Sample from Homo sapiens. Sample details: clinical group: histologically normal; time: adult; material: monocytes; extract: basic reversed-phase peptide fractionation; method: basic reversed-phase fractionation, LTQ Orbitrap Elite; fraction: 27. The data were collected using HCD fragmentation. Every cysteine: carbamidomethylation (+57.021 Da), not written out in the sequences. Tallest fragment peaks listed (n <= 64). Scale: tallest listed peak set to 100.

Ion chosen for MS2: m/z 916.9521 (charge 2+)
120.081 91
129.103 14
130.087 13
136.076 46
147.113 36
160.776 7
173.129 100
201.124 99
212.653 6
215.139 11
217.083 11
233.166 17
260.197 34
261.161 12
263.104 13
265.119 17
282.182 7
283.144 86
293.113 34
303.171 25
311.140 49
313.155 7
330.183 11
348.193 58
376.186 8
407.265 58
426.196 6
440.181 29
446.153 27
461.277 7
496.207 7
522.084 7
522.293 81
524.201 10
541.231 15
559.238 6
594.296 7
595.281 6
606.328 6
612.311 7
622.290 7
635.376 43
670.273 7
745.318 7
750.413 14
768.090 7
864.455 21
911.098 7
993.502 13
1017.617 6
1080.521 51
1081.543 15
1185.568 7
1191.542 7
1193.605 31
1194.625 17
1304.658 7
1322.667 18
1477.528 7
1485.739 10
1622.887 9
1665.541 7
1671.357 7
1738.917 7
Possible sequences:
1) SLFYELSENDLN(deam)FIK - 99%
PTMs: deamidation on N12
Elemental formula: C85H125N17O28
Matched intensity: 79%
Backbone bonds with an ion: 12 of 14
Source protein: Elongation factor 2 (EEF2, P13639)
Taxon: Homo sapiens
Neutral mass: 1831.890 Da
Residues whose order the peaks leave open: S1-L2, Y4-E5
Peak annotations:
147.113  y(1)
260.197  y(2)
407.265  y(3)
522.293  y(4)
635.376  y(5)
750.413  y(6)
864.455  y(7)
993.502  y(8)
1080.521  y(9)
1193.605  y(10)
201.124  b(2)
348.193  b(3)
129.103  y(1)-H2O
130.087  y(1)-NH3
330.183  b(3)-H2O
622.290  b(5)-H2O
173.129  a(2)
217.083  internal SE
233.166  internal LF-CO
261.161  internal LF
263.104  internal N(deam)F
265.119  internal YE-CO
283.144  internal FY-CO
293.113  internal YE
311.140  internal FY
376.186  internal LN(deam)F
440.181  internal FYE
446.153  internal SEND
120.081  imm(F)
136.076  imm(Y)